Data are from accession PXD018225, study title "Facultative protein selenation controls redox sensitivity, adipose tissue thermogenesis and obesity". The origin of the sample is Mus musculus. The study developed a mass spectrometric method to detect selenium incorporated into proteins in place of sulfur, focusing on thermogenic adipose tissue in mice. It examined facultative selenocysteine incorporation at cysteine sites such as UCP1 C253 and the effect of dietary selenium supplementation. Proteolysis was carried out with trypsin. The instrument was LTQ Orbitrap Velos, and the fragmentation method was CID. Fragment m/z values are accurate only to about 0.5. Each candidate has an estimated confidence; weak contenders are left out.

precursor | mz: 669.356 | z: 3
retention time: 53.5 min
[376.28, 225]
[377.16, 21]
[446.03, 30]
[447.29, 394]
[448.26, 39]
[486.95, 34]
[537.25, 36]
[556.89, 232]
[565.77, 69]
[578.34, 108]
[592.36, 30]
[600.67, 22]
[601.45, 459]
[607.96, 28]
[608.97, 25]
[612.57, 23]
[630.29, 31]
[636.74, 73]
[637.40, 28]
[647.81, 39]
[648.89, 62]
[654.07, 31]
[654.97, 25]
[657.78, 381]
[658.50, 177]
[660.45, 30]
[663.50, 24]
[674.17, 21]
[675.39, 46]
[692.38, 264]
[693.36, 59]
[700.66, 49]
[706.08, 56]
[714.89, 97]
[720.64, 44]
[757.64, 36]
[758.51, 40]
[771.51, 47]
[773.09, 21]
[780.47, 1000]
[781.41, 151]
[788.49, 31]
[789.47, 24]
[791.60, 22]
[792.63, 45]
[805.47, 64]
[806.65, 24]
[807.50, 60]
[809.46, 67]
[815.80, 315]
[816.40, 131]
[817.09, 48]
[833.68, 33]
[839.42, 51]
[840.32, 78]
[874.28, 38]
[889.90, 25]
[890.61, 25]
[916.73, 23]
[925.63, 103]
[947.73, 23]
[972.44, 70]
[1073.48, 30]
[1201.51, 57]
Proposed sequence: (tmt)-DTVC(nem)AGATGAINMAK(tmt) (99%)
Modified residues: a TMT 6/10/11-plex tag on the N-terminus, N-ethylmaleimide on C4 and a TMT 6/10/11-plex tag on K15
Formula: C79[13C]8H146N20[15N]2O27S2
Calculated mass: 2005.0378 Da
Cleavages seen: 8 of 14
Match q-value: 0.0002
Protein: Perilipin-4 (Plin4, O88492)
Species: Mus musculus
Explained peaks: 376.28 [y1] | 377.16 [y1 isotope] | 447.29 [y2] | 448.26 [y2 isotope] | 537.25 [b8(2+)] | 556.89 [b9-H2O(2+)] | 565.77 [b9(2+)] | 578.34 [y3] | 601.45 [b10(2+)] | 657.78 [b11(2+)] | 675.39 [y4-NH3] | 692.38 [y4] | 693.36 [y4 isotope] | 714.89 [b12(2+)] | 780.47 [b13(2+)] | 788.49 [y5-NH3] | 805.47 [y5] | 806.65 [y5 isotope] | 815.80 [b14(2+)] | 972.44 [b7] | 1073.48 [b8] | 1201.51 [b10]